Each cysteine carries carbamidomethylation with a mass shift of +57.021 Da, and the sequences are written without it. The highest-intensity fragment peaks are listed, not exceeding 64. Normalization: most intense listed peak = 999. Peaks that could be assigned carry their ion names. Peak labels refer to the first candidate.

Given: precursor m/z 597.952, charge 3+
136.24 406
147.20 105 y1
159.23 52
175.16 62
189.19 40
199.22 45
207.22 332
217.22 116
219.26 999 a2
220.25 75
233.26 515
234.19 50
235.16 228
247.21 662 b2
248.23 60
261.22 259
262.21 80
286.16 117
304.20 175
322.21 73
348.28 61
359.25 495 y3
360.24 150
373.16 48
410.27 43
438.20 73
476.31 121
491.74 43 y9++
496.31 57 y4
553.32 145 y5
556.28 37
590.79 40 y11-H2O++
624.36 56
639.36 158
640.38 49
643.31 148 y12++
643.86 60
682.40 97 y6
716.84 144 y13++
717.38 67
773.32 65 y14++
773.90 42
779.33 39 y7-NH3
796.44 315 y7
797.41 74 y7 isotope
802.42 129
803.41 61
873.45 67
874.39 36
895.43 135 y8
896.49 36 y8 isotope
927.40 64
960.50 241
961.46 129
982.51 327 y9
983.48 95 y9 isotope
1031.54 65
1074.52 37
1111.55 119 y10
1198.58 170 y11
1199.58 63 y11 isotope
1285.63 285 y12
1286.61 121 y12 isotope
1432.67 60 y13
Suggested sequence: VFLFSSESVNEGHPDK, 99%
PTMs: none
Bond coverage: 13 of 15
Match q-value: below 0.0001
Species: Prymnesium parvum
Stretches of unproven order: V1-F2, P14-D15

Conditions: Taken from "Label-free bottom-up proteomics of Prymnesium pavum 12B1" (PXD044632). Sample source (organism): Prymnesium parvum. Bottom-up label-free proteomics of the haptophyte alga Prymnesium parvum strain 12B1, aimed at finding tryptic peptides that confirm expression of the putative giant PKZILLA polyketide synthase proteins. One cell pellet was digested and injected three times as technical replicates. The sample: strain: 12B1; material: lyophilized cell pellet; extract: tryptic peptides (urea/SDS lysate). Proteolysis: trypsin. Mass spectrometer: Orbitrap Fusion. Fragmentation method: HCD. Fragment m/z values are accurate only to about 0.5.